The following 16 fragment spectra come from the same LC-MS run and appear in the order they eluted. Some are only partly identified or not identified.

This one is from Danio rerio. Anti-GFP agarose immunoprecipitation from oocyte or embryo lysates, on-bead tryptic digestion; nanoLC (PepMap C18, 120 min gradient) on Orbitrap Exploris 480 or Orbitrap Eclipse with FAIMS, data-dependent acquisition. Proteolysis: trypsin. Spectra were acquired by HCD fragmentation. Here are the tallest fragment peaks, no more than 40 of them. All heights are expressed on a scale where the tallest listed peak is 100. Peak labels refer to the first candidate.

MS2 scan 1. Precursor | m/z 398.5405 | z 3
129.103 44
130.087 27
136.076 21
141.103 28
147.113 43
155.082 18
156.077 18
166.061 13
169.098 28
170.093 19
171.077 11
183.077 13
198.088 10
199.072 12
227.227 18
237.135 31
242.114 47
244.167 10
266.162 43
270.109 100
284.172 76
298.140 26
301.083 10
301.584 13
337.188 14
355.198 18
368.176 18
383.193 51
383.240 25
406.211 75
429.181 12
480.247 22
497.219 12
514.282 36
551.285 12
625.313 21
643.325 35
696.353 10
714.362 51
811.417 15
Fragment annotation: 147.113 [y1 +K], 284.172 [y2 +H], 383.240 [y3 +V], 514.282 [y4 +M], 643.325 [y5 +E], 714.362 [y6 +A], 811.417 [y7 +P], 406.211 [y7++], 199.072 [b2 +DT[Dehydrated]], 270.109 [b3 +A], 383.193 [b4 +L], 480.247 [b5 +P], 551.285 [b6 +A], 129.103 [y1-H2O], 130.087 [y1-NH3], 266.162 [y2-H2O], 625.313 [y5-H2O], 696.353 [y6-H2O], 171.077 [a2], 242.114 [a3], 355.198 [a4], 141.103 [PA-CO internal], 155.082 [T[Dehydrated]A internal], 169.098 [PA internal], 237.135 [VH internal], 298.140 [PAE internal], 368.176 [MVH internal], 429.181 [PAEM internal], 497.219 [EMVH internal]
Best hit: DT[Dehydrated]ALPAEMVHK
How sure: 60%
Runners-up: D[Dehydrated]TALPAEMVHK (25%)

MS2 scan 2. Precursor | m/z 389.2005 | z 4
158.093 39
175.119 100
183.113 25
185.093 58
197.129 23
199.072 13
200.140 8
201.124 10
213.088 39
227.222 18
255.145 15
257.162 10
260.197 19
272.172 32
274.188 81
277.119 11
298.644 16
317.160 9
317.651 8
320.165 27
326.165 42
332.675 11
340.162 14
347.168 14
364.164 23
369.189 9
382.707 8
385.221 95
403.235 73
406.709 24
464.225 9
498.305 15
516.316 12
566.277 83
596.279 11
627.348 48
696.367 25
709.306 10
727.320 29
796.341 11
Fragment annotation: 175.119 [y1 +R], 274.188 [y2 +V], 403.235 [y3 +E], 516.316 [y4 +L], 627.348 [y5 +E[Dehydrated]], 596.279 [b5], 298.644 [b5++], 727.320 [b6 +M], 364.164 [b6++], 464.225 [b8++ +IS], 158.093 [y1-NH3], 257.162 [y2-NH3], 385.221 [y3-H2O], 498.305 [y4-H2O], 696.367 [y6-H2O], 709.306 [b6-H2O], 183.113 [IS-H2O internal], 199.072 [SE[Dehydrated] internal], 201.124 [IS internal]
Best hit: NKHESMISE[Dehydrated]LEVR
How sure: 60%
Runners-up: NKHESMISELE[Dehydrated]VR (15%); NKHESMIS[Dehydrated]ELEVR (10%)

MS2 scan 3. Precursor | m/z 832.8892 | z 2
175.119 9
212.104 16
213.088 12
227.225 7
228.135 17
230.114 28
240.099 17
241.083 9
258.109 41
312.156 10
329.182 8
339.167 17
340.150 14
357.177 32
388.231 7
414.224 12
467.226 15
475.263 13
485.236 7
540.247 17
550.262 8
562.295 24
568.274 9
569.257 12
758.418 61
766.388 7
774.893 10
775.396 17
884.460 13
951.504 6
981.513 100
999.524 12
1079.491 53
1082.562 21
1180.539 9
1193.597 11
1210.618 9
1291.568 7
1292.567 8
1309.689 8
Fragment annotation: 175.119 [y1 +R], 388.231 [y4 +GGV], 475.263 [y5 +S], 562.295 [y6 +S], 758.418 [y8 +PV], 1079.491 [y11 +PGS[Phospho]], 540.247 [y11++], 1180.539 [y12 +T], 258.109 [b2 +QE], 357.177 [b3 +V], 485.236 [b4 +Q], 414.224 [y9-H3PO4++], 884.460 [y10-H3PO4], 981.513 [y11-H3PO4], 1082.562 [y12-H3PO4], 1210.618 [y13-H3PO4], 1291.568 [y13-NH3], 1309.689 [y14-H3PO4], 240.099 [b2-H2O], 241.083 [b2-NH3], 339.167 [b3-H2O], 340.150 [b3-NH3], 467.226 [b4-H2O], 568.274 [b5-H2O], 569.257 [b5-NH3], 230.114 [a2], 329.182 [a3], 228.135 [VQ internal], 1292.567 [y13-NH3 iso1]
Best hit: QEVQTPGS[Phospho]PVSSGGVR
How sure: 99%
Formula: C65H110N21O28P
Bond coverage: 9 of 15

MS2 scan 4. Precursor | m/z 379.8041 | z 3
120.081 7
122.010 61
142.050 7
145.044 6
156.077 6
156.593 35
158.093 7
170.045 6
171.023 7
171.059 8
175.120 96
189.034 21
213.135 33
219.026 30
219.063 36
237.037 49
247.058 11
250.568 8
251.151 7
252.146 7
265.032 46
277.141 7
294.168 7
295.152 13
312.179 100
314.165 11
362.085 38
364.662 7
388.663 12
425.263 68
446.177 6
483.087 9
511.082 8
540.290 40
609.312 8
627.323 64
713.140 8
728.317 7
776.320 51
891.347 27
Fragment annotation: 175.120 [y1 +R], 312.179 [y2 +H], 156.593 [y2++], 425.263 [y3 +L], 213.135 [y3++], 540.290 [y4 +D], 627.323 [y5 +S], 314.165 [y5++], 776.320 [y6 +C[+45.9877]], 388.663 [y6++], 891.347 [y7 +D], 446.177 [y7++], 247.058 [b2 +PC[+45.9877]], 362.085 [b3 +D], 511.082 [b4 +C[+45.9877]], 713.140 [b6 +SD], 158.093 [y1-NH3], 294.168 [y2-H2O], 295.152 [y2-NH3], 609.312 [y5-H2O], 219.063 [a2], 483.087 [a4], 219.026 [C[+45.9877]S-H2O internal], 237.037 [C[+45.9877]S internal], 251.151 [LH internal], 265.032 [C[+45.9877]D internal]
Best hit: PC[+45.9877]DC[+45.9877]SDLHR
How sure: 90%

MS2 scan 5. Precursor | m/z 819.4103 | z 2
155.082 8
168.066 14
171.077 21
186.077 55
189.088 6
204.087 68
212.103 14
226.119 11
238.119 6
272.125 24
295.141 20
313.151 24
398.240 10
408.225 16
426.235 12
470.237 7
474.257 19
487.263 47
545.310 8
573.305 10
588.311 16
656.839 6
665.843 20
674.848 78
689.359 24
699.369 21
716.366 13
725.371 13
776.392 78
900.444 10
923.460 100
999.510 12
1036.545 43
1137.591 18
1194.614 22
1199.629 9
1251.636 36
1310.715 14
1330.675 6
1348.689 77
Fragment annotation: 487.263 [y5], 588.311 [y6 +T], 689.359 [y7 +T], 776.392 [y8 +S], 923.460 [y9 +F], 1036.545 [y10 +L], 1137.591 [y11 +T], 1194.614 [y12 +G], 1251.636 [y13 +G], 1348.689 [y14 +P], 674.848 [y14++], 725.371 [y15++ +T], 189.088 [b2 +ST], 470.237 [y5-NH3], 1330.675 [y14-H2O], 665.843 [y14-H2O++], 716.366 [y15-H2O++], 171.077 [b2-H2O], 272.125 [b3-H2O], 155.082 [PG internal], 212.103 [PGG internal], 313.151 [TPGG internal], 426.235 [PGGTL internal], 573.305 [PGGTLF internal]
Best hit: STTPGGTLFSTTPGGTR
How sure: 99%
Formula: C69H112N20O26
Bond coverage: 11 of 16

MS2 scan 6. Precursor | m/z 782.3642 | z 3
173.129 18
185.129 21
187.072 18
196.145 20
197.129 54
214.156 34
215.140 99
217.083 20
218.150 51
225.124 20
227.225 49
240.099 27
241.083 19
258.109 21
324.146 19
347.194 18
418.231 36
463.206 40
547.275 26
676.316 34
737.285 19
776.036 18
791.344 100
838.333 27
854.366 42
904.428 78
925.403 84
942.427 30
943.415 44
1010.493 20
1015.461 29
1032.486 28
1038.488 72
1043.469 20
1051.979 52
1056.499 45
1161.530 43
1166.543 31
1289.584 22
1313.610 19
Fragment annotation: 218.150 [y2 +AK], 347.194 [y3 +E], 418.231 [y4 +A], 547.275 [y5 +E], 676.316 [y6 +E], 791.344 [y7 +D], 904.428 [y8 +L], 1032.486 [y9 +Q], 1161.530 [y10 +E], 1289.584 [y11 +Q], 1051.979 [y18++], 943.415 [b8], 1056.499 [b9 +L], 1313.610 [b11 +QE], 1015.461 [y9-NH3], 1043.469 [y18-NH3++], 225.124 [b2-H2O], 854.366 [b7-H2O], 925.403 [b8-H2O], 463.206 [b8-H2O++], 1038.488 [b9-H2O], 1166.543 [b10-H2O], 215.140 [a2], 185.129 [AL internal], 240.099 [QE-H2O internal], 258.109 [QE internal]
Best hit: Q[Deamidated]IEDDRNALQEQLDEEAEAK
How sure: 95%
Formula: C95H153N27O42
Bond coverage: 12 of 19

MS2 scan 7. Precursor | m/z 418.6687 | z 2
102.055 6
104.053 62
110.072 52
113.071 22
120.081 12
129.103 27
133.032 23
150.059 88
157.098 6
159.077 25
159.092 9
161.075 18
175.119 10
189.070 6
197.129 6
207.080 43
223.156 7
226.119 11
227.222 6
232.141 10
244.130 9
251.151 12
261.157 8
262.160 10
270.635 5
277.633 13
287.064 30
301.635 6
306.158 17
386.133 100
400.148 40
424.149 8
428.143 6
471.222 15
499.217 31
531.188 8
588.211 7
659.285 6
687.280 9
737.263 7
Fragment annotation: 150.059 [y1 +M], 207.080 [y2 +G], 737.263 [y6], 386.133 [b3 +VC[+45.9877]H], 499.217 [b4 +L], 687.280 [b6 +MG], 189.070 [y2-H2O], 471.222 [a4], 659.285 [a6], 223.156 [HL-CO internal], 251.151 [HL internal], 287.064 [C[+45.9877]H internal], 400.148 [C[+45.9877]HL internal], 531.188 [C[+45.9877]HLM internal], 104.053 [immonium M], 110.072 [immonium H]
Best hit: VC[+45.9877]HLMGM
How sure: 80%

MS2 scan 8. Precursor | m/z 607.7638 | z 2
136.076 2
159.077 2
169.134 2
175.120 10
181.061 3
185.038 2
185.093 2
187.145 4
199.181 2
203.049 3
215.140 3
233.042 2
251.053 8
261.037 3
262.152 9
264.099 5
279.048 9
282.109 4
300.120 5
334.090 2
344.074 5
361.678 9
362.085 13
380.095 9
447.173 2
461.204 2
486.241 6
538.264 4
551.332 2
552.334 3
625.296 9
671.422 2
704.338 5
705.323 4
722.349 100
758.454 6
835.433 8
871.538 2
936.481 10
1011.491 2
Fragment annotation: 175.120 [y1 +R], 262.152 [y2 +S], 538.264 [y4 +FE], 625.296 [y5 +S], 722.349 [y6 +P], 361.678 [y6++], 835.433 [y7 +L], 936.481 [y8 +T], 279.048 [b2 +EC[+45.9877]], 380.095 [b3 +T], 704.338 [y6-H2O], 705.323 [y6-NH3], 261.037 [b2-H2O], 362.085 [b3-H2O], 251.053 [a2], 185.093 [PS internal], 187.145 [TL-CO internal], 215.140 [TL internal], 461.204 [PSFE internal]
Best hit: EC[+45.9877]TLPSFESR
How sure: 90%

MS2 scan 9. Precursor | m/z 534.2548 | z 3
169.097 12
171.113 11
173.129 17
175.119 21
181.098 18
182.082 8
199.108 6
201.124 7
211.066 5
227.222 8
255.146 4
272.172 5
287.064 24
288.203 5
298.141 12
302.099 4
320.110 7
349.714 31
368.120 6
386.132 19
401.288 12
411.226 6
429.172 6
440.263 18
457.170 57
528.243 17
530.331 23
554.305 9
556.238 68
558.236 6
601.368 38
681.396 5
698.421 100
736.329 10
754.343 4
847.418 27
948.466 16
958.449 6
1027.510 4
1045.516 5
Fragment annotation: 175.119 [y1 +R], 288.203 [y2 +L], 401.288 [y3 +L], 530.331 [y4 +E], 601.368 [y5 +A], 698.421 [y6 +P], 349.714 [y6++], 847.418 [y7 +C[+45.9877]], 948.466 [y8 +T], 1045.516 [y9 +P], 287.064 [b2 +HC[+45.9877]], 386.132 [b3 +V], 457.170 [b4 +A], 556.238 [b5 +V], 754.343 [b7 +PT], 681.396 [y6-NH3], 1027.510 [y9-H2O], 368.120 [b3-H2O], 736.329 [b7-H2O], 429.172 [a4], 528.243 [a5], 169.097 [PA internal], 171.113 [VA internal], 181.098 [PT-H2O internal], 199.108 [PT internal], 298.141 [PAE internal], 320.110 [C[+45.9877]VA internal], 411.226 [PAEL internal]
Best hit: HC[+45.9877]VAVPTC[+45.9877]PAELLR
How sure: 90%

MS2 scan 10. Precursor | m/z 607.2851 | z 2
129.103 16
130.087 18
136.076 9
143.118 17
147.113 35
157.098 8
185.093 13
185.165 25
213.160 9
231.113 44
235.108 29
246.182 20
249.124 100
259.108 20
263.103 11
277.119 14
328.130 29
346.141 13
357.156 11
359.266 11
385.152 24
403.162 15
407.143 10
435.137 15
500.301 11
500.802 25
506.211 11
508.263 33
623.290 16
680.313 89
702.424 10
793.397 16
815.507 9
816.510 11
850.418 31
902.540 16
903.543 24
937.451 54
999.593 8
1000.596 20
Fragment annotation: 147.113 [y1 +K], 246.182 [y2 +V], 359.266 [y3 +L], 508.263 [y4 +C[+45.9877]], 623.290 [y5 +N[+0.9840]], 680.313 [y6 +G], 793.397 [y7 +L], 850.418 [y8 +G], 937.451 [y9 +S], 277.119 [b2 +EF], 129.103 [y1-H2O], 130.087 [y1-NH3], 259.108 [b2-H2O], 346.141 [b3-H2O], 403.162 [b4-H2O], 249.124 [a2], 185.165 [LV-CO internal], 213.160 [LV internal], 235.108 [FS internal], 435.137 [LGN[+0.9840]C[+45.9877] internal]
Best hit: EFSGLGN[+0.9840]C[+45.9877]LVK
How sure: 90%

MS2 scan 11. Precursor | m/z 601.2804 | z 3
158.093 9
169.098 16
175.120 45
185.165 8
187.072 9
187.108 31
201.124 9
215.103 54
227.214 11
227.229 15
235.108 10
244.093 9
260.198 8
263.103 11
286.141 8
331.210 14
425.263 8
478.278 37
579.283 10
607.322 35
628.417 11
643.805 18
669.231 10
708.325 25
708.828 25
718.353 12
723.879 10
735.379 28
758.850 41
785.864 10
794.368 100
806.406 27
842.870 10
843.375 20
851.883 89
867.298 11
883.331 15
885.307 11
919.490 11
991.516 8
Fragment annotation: 175.120 [y1 +R], 331.210 [y3 +GV], 478.278 [y4 +F], 607.322 [y5 +E], 735.379 [y6 +Q], 579.283 [y10++], 643.805 [y11++ +E], 708.325 [y12++ +E], 758.850 [y13++ +T], 794.368 [y14++ +A], 851.883 [y15++ +D], 215.103 [b2 +VD], 286.141 [b3 +A], 883.331 [b8], 158.093 [y1-NH3], 718.353 [y6-NH3], 842.870 [y15-H2O++], 843.375 [y15-NH3++], 187.108 [a2], 187.072 [DA internal], 708.828 [y12++ iso1]
Best hit: VDATEESELAQEFGVR plus a sodium ion in place of a proton (+21.982 Da), site not determined
How sure: 90%

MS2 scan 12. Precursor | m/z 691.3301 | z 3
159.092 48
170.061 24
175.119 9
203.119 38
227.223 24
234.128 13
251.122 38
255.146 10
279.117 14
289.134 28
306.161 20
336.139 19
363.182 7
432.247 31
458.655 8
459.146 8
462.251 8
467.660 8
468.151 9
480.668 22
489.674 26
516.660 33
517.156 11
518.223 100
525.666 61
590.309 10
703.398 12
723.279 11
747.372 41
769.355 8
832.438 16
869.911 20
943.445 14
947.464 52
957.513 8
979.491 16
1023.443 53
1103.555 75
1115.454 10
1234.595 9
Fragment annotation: 432.247 [y4], 747.372 [y7 +PSM], 957.513 [y9 +PL], 869.911 [y16++], 943.445 [y17++ +F], 1115.454 [b9], 306.161 [a2], 363.182 [a3], 159.092 [immonium W]
Best hit: WFGSDMLQQPLPSMPSTK plus a sodium ion in place of a proton (+21.982 Da), site not determined
How sure: 40%

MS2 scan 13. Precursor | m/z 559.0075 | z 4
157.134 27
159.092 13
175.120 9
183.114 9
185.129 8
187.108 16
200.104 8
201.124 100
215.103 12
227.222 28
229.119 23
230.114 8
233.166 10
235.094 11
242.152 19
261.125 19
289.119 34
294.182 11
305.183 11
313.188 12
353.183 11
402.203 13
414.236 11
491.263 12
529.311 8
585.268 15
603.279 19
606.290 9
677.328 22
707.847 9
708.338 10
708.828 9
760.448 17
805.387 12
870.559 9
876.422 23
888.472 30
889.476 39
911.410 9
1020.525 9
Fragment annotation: nothing assigned
Best hit: no confident match

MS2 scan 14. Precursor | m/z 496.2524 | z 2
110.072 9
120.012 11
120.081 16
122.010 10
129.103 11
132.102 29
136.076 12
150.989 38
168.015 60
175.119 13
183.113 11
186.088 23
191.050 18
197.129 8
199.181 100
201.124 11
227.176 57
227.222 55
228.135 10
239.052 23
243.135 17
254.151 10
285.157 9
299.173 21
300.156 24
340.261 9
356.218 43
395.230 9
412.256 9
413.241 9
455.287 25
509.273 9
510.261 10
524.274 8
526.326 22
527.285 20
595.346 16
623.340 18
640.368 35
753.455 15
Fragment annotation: 168.015 [y1 +C[+45.9877]], 239.052 [y2 +A], 227.176 [b2 +LI], 356.218 [b3 +E], 455.287 [b4 +V], 526.326 [b5 +A], 640.368 [b6 +N], 753.455 [b7 +L], 623.340 [b6-NH3], 199.181 [a2], 186.088 [AN internal], 228.135 [NL internal], 243.135 [IE internal], 285.157 [VAN internal], 299.173 [ANL internal], 300.156 [EVA internal], 413.241 [IEVA internal]
Best hit: LIEVANLAC[+45.9877]
How sure: 90%

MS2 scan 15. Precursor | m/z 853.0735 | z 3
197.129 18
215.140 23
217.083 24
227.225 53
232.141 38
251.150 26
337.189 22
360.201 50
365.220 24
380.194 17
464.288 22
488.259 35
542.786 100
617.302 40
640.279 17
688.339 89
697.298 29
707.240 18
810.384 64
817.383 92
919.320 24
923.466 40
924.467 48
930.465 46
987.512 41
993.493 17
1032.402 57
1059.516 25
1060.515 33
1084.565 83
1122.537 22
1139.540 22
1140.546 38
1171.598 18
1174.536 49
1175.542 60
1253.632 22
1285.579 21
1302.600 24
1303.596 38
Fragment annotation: 232.141 [y2 +GR], 360.201 [y4 +GA], 488.259 [y5 +Q], 617.302 [y6 +E], 688.339 [y7 +A], 817.383 [y8 +E], 930.465 [y9 +L], 1059.516 [y10 +E], 1174.536 [y11 +D], 251.150 [b2 +IH], 380.194 [b3 +E], 640.279 [b5 +ME], 697.298 [b6 +G], 810.384 [b7 +L], 923.466 [b8 +L], 1139.540 [b10 +SE], 1285.579 [y12-H2O], 217.083 [SE internal], 924.467 [b8 iso1], 1060.515 [y10 iso1], 1140.546 [b10 iso1], 1175.542 [y11 iso1]
Best hit: IHEMEGLLSELQ[Deamidated]DELEAEQGAGR as its M+2 isotope
How sure: 80%
Runners-up: IHEMEGLLSELQDELEAEQGAGR as its M+3 isotope (10%)

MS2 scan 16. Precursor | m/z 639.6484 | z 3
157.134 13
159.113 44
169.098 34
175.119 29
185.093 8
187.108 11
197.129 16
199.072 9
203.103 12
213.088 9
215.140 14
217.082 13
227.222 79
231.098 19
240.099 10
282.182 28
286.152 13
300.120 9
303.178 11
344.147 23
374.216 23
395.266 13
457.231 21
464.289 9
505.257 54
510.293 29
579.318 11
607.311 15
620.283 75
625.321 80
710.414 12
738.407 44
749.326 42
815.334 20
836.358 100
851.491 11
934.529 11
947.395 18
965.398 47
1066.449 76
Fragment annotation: 175.119 [y1 +R], 303.178 [y2 +Q], 374.216 [y3 +A], 505.257 [y4 +M], 620.283 [y5 +D], 749.326 [y6 +E], 836.358 [y7 +S], 965.398 [y8 +E], 1066.449 [y9 +T], 169.098 [b2 +PA], 282.182 [b3 +L], 395.266 [b4 +L], 510.293 [b5 +D], 625.321 [b6 +D], 738.407 [b7 +L], 851.491 [b8 +L], 286.152 [y2-NH3], 947.395 [y8-H2O], 607.311 [b6-H2O], 934.529 [b9-H2O], 710.414 [a7], 197.129 [LT-H2O internal], 199.072 [ES-H2O internal], 203.103 [TE-CO internal], 213.088 [TE-H2O internal], 215.140 [LT internal], 217.082 [ES internal], 231.098 [TE internal], 344.147 [LDD internal], 457.231 [LLDD internal]
Best hit: PALLDDLLTESEDMAQR
How sure: 99%
Formula: C80H133N21O31S
Bond coverage: 15 of 16